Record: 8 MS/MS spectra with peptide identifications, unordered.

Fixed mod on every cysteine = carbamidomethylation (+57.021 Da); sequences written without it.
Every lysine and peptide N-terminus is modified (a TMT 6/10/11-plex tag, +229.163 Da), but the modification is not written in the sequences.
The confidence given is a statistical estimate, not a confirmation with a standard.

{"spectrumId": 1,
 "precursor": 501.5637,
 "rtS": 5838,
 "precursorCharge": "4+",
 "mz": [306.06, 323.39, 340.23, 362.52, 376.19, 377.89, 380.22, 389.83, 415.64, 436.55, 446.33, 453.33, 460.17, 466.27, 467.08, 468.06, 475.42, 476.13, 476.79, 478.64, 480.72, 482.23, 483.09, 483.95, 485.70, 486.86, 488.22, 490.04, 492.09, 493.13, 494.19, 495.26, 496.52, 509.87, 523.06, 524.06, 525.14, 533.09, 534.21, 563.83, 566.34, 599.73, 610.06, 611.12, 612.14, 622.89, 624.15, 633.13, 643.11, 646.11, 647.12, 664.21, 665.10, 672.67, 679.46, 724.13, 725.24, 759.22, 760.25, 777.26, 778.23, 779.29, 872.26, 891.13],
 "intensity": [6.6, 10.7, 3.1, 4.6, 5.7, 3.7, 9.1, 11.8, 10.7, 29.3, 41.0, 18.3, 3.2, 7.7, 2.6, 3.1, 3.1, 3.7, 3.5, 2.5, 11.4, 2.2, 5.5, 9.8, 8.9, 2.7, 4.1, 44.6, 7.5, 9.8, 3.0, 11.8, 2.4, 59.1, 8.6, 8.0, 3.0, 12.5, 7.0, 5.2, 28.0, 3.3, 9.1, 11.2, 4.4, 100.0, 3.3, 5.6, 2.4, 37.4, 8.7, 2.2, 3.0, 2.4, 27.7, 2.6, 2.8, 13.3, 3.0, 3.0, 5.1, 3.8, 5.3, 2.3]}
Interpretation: TSDIIILPHIILNRR (good, 90%)
Modified residues: only the fixed ones | Monoisotopic mass: 2002.2254 Da | Backbone bonds with an ion: 6 of 14
Identified fragments:
509.87 → y8++
566.34 → y9++
622.89 → y10++
415.64 → y10+++
679.46 → y11++
453.33 → y11+++
533.09 → b3+
646.11 → b4+
759.22 → b5+
380.22 → b5++
872.26 → b6+
493.13 → b7++
610.06 → b9++
647.12 → b4+ iso1
760.25 → b5+ iso1

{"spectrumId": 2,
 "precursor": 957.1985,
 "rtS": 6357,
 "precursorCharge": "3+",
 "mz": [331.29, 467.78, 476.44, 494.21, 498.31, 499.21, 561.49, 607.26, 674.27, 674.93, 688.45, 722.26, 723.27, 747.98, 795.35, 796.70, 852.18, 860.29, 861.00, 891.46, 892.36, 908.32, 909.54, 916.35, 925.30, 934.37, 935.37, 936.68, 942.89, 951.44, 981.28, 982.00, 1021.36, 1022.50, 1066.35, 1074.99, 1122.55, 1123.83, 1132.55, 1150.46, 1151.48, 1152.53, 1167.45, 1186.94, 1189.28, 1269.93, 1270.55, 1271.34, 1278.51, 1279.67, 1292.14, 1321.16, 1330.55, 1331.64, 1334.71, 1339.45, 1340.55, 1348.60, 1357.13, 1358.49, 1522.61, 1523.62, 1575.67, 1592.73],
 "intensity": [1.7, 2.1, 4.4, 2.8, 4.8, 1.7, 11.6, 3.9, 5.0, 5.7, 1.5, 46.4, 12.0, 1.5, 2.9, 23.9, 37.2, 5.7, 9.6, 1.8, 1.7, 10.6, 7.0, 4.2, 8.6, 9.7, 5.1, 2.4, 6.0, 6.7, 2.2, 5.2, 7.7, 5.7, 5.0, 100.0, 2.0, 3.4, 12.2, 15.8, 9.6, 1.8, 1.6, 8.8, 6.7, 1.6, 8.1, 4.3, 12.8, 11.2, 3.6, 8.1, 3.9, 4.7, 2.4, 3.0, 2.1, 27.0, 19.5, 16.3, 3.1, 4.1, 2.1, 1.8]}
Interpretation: TYLDWLEQPFPEAVPSLRPLLR (firm, 99%)
Modified residues: only the fixed ones | Monoisotopic mass: 2868.5741 Da | Backbone bonds with an ion: 13 of 21
Identified fragments:
498.31 → y4+
951.44 → y8+
561.49 → y10++
674.27 → y12++
796.70 → y14++
860.29 → y15++
925.30 → y16++
1074.99 → y18++
1270.55 → y21++
494.21 → b2+
607.26 → b3+
722.26 → b4+
908.32 → b5+
1021.36 → b6+
1150.46 → b7+
1278.51 → b8+
1522.61 → b10+
1186.94 → b18++
1348.60 → b21++
934.37 → y8-NH3+
1358.49 → b9-NH3+
1132.55 → b7-H2O+ or y19++
499.21 → y4+ iso1
723.27 → b4+ iso1
935.37 → y8-NH3+ iso1
1022.50 → b6+ iso1
1151.48 → b7+ iso1
1279.67 → b8+ iso1

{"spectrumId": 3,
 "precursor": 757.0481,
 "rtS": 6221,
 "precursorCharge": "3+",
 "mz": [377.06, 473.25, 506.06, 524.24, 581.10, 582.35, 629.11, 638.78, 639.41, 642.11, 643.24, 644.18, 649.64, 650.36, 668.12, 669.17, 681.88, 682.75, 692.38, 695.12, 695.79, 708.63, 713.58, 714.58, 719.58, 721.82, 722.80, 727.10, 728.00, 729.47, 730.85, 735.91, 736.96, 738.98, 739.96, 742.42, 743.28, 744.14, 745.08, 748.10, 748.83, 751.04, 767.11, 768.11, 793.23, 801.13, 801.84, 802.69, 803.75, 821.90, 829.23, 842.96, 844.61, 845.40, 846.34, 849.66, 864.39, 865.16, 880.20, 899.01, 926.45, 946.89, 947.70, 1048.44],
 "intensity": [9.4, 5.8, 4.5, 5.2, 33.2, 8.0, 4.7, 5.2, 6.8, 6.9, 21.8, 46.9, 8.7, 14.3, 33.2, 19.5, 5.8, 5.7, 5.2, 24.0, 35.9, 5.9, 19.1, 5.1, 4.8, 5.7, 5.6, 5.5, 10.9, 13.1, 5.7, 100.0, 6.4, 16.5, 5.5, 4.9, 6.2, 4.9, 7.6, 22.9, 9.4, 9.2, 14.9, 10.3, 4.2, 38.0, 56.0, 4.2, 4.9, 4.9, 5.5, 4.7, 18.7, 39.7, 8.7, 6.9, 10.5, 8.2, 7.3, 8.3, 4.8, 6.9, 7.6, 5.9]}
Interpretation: IVWVCDGGCLLVSGFDSR (good, 90%)
Modified residues: only the fixed ones | Monoisotopic mass: 2268.1234 Da | Backbone bonds with an ion: 7 of 17
Identified fragments:
377.06 → y3+
524.24 → y4+
581.10 → y5+
668.12 → y6+
767.11 → y7+
880.20 → y8+
638.78 → b9++
695.79 → b10++
801.84 → b12++
845.40 → b13++
946.89 → b15++
506.06 → y4-H2O+
864.39 → b14-H2O++
751.04 → p-H2O+++

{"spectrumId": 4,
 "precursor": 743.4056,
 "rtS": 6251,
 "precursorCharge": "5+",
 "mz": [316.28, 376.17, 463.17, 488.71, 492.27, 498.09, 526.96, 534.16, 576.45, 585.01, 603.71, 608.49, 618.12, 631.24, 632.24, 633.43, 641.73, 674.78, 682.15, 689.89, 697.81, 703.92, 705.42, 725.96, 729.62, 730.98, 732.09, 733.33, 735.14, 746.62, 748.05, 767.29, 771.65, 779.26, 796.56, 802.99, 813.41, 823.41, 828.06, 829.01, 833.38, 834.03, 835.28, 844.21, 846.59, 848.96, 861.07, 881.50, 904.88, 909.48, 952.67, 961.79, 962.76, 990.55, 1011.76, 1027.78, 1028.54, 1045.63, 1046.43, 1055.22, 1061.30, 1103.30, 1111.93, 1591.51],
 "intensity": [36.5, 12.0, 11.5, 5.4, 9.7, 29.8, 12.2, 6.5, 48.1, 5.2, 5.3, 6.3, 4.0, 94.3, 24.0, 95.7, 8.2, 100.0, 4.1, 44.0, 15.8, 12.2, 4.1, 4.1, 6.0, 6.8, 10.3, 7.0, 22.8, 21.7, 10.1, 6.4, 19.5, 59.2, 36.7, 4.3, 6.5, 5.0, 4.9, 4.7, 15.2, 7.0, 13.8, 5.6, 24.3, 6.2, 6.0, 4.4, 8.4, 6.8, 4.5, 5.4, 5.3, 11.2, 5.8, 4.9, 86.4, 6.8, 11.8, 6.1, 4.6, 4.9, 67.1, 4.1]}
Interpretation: RVYGSFLVNPEPGYNVSLLYDLENLPASK (firm, 99%)
Modified residues: only the fixed ones | Monoisotopic mass: 3711.9918 Da | Backbone bonds with an ion: 15 of 28
Identified fragments:
376.17 → y1+
463.17 → y2+
534.16 → y3+
631.24 → y4+
316.28 → y4++
608.49 → y9++
689.89 → y10++
802.99 → y12++
846.59 → y13++
705.42 → b4+
526.96 → b7++
576.45 → b8++
633.43 → b9++
823.41 → b13++
904.88 → b14++
961.79 → b15++
1011.76 → b16++
1055.22 → b17++
746.62 → b11++ or y11++
1046.43 → b17-NH3++ or b17-H2O++
1111.93 → y18++ or b18++
632.24 → y4+ iso1

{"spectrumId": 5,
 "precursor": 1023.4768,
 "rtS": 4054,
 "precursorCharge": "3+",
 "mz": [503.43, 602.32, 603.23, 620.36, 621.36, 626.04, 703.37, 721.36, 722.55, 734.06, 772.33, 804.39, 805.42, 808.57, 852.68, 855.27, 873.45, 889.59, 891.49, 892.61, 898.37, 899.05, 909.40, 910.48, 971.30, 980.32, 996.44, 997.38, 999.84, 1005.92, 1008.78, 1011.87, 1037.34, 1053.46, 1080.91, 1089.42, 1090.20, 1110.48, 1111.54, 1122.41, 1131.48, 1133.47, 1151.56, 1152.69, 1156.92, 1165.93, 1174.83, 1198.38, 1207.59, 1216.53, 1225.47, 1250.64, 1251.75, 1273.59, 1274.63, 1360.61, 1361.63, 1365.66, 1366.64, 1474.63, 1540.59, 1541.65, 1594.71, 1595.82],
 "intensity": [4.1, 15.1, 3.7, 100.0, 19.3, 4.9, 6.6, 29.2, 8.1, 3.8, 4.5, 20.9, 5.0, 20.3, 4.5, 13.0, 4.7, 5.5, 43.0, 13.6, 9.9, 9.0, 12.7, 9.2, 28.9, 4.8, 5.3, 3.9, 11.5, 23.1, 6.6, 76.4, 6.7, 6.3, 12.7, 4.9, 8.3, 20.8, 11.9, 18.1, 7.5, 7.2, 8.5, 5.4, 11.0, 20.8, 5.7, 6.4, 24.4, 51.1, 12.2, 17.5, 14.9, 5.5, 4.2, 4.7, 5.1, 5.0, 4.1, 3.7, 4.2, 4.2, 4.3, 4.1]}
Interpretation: SADVTTSPYVDTQNSYGGSTSTPSSSSR (firm, 99%)
Modified residues: only the fixed ones | Monoisotopic mass: 3067.4057 Da | Backbone bonds with an ion: 16 of 27
Identified fragments:
620.36 → y6+
721.36 → y7+
808.57 → y8+
909.40 → y9+
996.44 → y10+
1053.46 → y11+
1110.48 → y12+
1273.59 → y13+
1360.61 → y14+
1474.63 → y15+
1089.42 → y21++
602.32 → b4+
804.39 → b6+
891.49 → b7+
1151.56 → b9+
1250.64 → b10+
1365.66 → b11+
1594.71 → b13+
855.27 → b14++
898.37 → b15++
873.45 → b7-H2O+
889.59 → b15-H2O++
1216.53 → b22-H2O++
621.36 → y6+ iso1
722.55 → y7+ iso1
805.42 → b6+ iso1
892.61 → b7+ iso1
910.48 → y9+ iso1
997.38 → y10+ iso1
1111.54 → y12+ iso1
1152.69 → b9+ iso1
1251.75 → b10+ iso1
1366.64 → b11+ iso1
1595.82 → b13+ iso1

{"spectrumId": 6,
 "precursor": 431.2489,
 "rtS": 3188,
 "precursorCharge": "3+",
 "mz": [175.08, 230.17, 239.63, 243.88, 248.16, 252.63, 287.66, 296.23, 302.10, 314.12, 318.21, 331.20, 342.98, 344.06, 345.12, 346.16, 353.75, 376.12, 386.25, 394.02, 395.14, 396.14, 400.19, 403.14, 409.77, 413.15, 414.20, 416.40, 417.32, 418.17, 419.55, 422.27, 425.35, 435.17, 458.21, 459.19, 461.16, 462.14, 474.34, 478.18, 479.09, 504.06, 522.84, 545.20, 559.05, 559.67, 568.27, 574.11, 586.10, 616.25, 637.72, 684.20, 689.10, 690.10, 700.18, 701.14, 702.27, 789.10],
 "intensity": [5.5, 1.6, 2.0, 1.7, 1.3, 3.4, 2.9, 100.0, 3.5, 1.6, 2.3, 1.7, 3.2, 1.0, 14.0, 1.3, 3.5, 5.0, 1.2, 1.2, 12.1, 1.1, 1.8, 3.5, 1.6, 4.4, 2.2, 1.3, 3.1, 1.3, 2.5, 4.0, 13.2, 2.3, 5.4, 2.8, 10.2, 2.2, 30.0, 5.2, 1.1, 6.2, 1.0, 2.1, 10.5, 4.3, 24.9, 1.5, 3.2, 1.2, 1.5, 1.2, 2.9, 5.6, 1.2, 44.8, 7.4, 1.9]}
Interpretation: DLQDIFRR (firm, 99%)
Modified residues: only the fixed ones | Monoisotopic mass: 1290.7247 Da | Backbone bonds with an ion: 6 of 7
Identified fragments:
175.08 → y1+
478.18 → y3+
239.63 → y3++
296.23 → y4++
353.75 → y5++
474.34 → y7++
345.12 → b1+
458.21 → b2+
701.14 → b4+
559.05 → b7++
461.16 → y3-NH3+
568.27 → b3-H2O+
425.35 → p-H2O+++
462.14 → y3-NH3+ iso1
479.09 → y3+ iso1
702.27 → b4+ iso1

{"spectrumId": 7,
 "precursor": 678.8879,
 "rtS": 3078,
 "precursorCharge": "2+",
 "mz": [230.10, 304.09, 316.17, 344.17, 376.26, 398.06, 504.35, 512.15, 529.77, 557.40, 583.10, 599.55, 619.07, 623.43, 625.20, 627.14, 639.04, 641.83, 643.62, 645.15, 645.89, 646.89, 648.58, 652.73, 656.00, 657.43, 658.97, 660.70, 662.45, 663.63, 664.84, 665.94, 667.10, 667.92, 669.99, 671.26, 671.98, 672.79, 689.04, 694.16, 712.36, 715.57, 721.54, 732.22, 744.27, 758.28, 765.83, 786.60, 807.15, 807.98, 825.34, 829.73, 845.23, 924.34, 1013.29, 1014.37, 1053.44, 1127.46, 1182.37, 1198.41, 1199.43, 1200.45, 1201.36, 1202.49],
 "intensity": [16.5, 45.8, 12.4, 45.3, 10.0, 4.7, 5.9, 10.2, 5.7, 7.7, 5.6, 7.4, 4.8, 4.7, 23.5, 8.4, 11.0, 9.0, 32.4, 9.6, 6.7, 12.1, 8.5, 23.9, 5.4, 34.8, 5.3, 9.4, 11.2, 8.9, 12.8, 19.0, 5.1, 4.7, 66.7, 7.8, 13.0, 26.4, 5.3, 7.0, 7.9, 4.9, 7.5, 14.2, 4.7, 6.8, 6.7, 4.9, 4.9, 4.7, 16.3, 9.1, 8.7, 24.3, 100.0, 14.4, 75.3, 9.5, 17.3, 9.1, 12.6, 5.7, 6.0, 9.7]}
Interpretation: NPAISLVEER (firm, 99%)
Modified residues: only the fixed ones | Monoisotopic mass: 1355.7612 Da | Backbone bonds with an ion: 8 of 9
Identified fragments:
304.09 → y2+
645.15 → y5+
732.22 → y6+
845.23 → y7+
1013.29 → y9+
344.17 → b1+
512.15 → b3+
625.20 → b4+
712.36 → b5+
825.34 → b6+
924.34 → b7+
1053.44 → b8+
1182.37 → b9+
627.14 → y5-H2O+
694.16 → b5-H2O+
316.17 → a1+
669.99 → p-H2O++
1014.37 → y9+ iso1

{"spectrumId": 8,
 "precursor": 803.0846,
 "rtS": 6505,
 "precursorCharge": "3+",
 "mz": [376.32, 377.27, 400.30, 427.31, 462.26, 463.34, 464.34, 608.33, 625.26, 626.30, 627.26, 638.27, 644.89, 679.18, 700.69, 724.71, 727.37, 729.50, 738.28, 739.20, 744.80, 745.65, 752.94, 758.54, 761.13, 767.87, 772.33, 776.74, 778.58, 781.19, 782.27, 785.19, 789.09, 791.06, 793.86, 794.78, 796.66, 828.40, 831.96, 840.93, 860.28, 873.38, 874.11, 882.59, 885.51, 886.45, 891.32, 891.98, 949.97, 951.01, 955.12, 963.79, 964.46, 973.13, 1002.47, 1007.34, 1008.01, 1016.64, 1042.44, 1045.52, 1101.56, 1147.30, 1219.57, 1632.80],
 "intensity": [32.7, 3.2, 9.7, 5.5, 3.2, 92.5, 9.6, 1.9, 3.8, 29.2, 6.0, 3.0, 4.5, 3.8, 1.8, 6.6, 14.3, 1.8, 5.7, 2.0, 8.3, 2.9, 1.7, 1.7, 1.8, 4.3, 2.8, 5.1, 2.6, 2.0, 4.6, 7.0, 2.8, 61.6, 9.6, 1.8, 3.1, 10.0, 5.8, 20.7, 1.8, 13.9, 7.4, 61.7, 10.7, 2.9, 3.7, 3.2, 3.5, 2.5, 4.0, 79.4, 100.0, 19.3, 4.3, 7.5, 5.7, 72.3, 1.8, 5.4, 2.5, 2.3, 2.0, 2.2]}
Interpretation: GLPQLFCSSSCLTTYSK (firm, 99%)
Modified residues: only the fixed ones | Monoisotopic mass: 2406.2329 Da | Backbone bonds with an ion: 12 of 16
Identified fragments:
376.32 → y1+
463.34 → y2+
626.30 → y3+
727.37 → y4+
828.40 → y5+
1101.56 → y7+
638.27 → y9++
400.30 → b2+
625.26 → b4+
885.51 → b6+
1045.52 → b7+
1219.57 → b9+
840.93 → b13++
973.13 → b15++
1016.64 → b16++
644.89 → b10-H2O++
831.96 → b13-H2O++
882.59 → b14-H2O++
964.46 → b15-H2O++
377.27 → y1+ iso1
464.34 → y2+ iso1
627.26 → y3+ iso1
886.45 → b6+ iso1

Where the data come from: The sample material stems from Mus musculus. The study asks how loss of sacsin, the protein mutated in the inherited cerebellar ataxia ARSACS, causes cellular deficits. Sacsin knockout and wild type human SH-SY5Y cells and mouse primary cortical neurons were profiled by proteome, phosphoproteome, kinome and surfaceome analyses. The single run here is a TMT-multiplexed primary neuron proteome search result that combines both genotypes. The peptides result from digestion with trypsin. Fragmentation was done with CID. Expect fragment mass errors of up to 0.5 m/z.